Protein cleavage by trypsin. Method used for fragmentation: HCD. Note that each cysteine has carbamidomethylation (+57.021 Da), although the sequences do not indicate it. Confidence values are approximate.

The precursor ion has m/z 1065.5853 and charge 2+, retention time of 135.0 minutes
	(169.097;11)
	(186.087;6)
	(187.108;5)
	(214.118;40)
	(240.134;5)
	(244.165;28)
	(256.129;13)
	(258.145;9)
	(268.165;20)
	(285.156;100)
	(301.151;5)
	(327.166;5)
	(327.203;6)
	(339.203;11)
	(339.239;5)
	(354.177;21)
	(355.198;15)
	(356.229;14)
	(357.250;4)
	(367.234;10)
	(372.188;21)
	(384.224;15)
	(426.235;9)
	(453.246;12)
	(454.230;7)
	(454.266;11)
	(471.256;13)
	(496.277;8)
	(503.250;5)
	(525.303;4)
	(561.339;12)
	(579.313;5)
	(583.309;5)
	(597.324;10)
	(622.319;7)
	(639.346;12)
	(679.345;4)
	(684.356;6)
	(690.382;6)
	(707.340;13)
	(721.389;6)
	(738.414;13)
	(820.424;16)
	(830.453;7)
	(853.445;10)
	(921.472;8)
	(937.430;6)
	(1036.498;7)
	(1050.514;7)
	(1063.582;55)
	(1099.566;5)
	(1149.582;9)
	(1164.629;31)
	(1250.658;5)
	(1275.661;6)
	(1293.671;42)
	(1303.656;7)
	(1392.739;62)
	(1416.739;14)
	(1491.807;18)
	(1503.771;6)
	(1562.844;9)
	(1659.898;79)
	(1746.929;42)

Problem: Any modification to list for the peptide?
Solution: No, none.

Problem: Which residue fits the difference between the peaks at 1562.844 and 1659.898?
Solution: Observed 97.054, residue mass 97.053, matched to proline (P).

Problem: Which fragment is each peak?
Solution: 244.165 y2 | 357.250 y3 | 561.339 y5 | 690.382 y6 | 853.445 y7 | 1063.582 y9 | 1293.671 y11 | 1392.739 y12 | 1491.807 y13 | 1562.844 y14 | 1659.898 y15 | 830.453 y15^2 | 1746.929 y16 | 214.118 b2 | 285.156 b3 | 384.224 b4 | 471.256 b5 | 639.346 b7 | 738.414 b8 | 1164.629 b12 | 339.239 y3-H2O | 1275.661 y11-H2O | 453.246 b5-H2O | 454.230 b5-NH3 | 622.319 b7-NH3 | 721.389 b8-NH3 | 356.229 a4 | 169.097 internal-PA | 186.087 internal-NA | 187.108 internal-VS | 240.134 internal-AVS-H2O | 256.129 internal-SPA | 258.145 internal-AVS | 268.165 internal-PAV | 355.198 internal-AVSP | 367.234 internal-PAVV | 372.188 internal-NAVS | 496.277 internal-PAVVE | 503.250 internal-PIYE | 597.324 internal-PAVVET | 707.340 internal-PIYEGF

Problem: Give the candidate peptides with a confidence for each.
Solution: VNAVSPAVVETPIYEGFIPK (90%)

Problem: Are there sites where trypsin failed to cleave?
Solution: There are none.